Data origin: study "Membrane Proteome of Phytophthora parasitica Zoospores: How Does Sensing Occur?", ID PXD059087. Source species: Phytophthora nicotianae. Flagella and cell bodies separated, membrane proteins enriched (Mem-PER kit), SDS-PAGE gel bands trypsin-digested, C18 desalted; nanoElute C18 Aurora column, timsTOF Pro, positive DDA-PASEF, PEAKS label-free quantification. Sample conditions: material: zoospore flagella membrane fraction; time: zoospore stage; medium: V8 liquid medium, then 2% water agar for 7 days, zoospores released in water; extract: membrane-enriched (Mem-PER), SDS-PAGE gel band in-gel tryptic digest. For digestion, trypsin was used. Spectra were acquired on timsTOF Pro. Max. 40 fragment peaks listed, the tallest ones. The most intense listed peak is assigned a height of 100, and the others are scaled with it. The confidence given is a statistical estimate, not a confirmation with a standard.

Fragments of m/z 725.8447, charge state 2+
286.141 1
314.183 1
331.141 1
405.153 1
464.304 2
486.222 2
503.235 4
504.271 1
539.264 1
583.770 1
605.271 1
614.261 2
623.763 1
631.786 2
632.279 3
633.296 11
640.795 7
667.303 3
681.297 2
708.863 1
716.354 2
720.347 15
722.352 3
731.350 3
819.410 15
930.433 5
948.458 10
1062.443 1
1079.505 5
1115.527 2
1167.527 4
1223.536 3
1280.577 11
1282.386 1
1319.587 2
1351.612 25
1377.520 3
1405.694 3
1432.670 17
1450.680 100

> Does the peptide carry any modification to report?
No, there is none to report.

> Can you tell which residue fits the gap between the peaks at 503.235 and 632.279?
The peaks are 129.044 apart, matching glutamate (E) with residue mass 129.043.

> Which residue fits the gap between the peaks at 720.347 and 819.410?
The difference is 99.063, which corresponds to valine (V), residue mass 99.068.

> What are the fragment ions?
ion	m/z
parent	1450.680
y13	1351.612
y7	819.410
y6	720.347
y12	1280.577
y8	948.458
y12++	640.795
y9	1079.505
y8-H2O	930.433
b6	503.235
y13-H2O++	667.303
b7	632.279
y11	1223.536
b8	731.350
y12-H2O++	631.786
b7-H2O	614.261
y4	504.271
b11	1062.443
y10++	583.770

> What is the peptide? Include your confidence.
VAGGSMEVSEDELK
Reliability: confident, 99%
Runners-up: none in contention